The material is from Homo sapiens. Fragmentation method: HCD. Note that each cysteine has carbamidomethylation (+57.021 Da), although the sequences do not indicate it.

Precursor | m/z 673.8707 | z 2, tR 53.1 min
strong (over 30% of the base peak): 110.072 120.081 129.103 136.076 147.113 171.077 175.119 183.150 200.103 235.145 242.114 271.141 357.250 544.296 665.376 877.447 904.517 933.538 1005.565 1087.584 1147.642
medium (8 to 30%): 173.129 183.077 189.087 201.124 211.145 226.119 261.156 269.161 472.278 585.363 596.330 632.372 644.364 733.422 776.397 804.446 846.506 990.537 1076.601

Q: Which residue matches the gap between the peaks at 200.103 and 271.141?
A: The gap amounts to 71.038; the matching residue is alanine (A) at residue mass 71.037.

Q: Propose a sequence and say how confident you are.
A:
#1 AQAATGYVIDPIK | 99%

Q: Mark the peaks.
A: y1-H2O (129.103); Y immonium (136.076); y1 (147.113); b2-NH3 (183.077); b2 (200.103); b3 (271.141); y3 (357.250); y4 (472.278); y5 (585.363); y8 (904.517); y9 (1005.565); y10 (1076.601); y11 (1147.642)